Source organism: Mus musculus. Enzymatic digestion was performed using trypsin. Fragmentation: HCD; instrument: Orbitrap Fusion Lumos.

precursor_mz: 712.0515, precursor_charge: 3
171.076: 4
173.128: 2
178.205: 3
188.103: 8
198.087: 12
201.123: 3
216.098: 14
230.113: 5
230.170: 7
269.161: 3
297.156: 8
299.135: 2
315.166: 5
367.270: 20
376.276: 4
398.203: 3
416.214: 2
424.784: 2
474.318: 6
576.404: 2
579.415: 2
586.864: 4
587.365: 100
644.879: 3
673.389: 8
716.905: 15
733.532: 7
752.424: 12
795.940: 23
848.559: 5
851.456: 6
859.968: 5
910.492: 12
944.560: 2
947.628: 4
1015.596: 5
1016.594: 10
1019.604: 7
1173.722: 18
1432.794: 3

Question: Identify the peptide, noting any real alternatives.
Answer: NTVTQSASGDPEVDK[TMT6plex]K[TMT6plex], near certain

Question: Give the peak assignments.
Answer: 587.37 (y_6^2+), 795.94 (y_11^2+), 367.27 (y_2^2+), 1173.72 (y_6), 716.91 (y_9^2+), 216.10 (b_2), 752.42 (y_10^2+), 198.09 (b_2-18), 910.49 (y_13^2+), 673.39 (y_8^2+), 297.16 (b_3-18), 188.10 (a_2), 733.53 (y_2), 230.17 (tag ion), 851.46 (y_12-17^2+), 474.32 (y_4^2+), 859.97 (y_12^2+), 230.11 (TQ internal), 848.56 (y_3), 315.17 (b_3), 947.63 (y_4), 376.28 (y_1), 644.88 (y_7^2+), 201.12 (TV internal), 1432.79 (y_9), 398.20 (b_4-18), 416.21 (b_4), 173.13 (TV-28 internal), 424.78 (y_3^2+)

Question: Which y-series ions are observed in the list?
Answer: y1, y2, y3, y4, y6, y7, y8, y9, y10, y11, y12 and y13.

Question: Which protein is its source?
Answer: Eukaryotic translation initiation factor 2A (Eif2a, Q8BJW6), residues 517 to 532.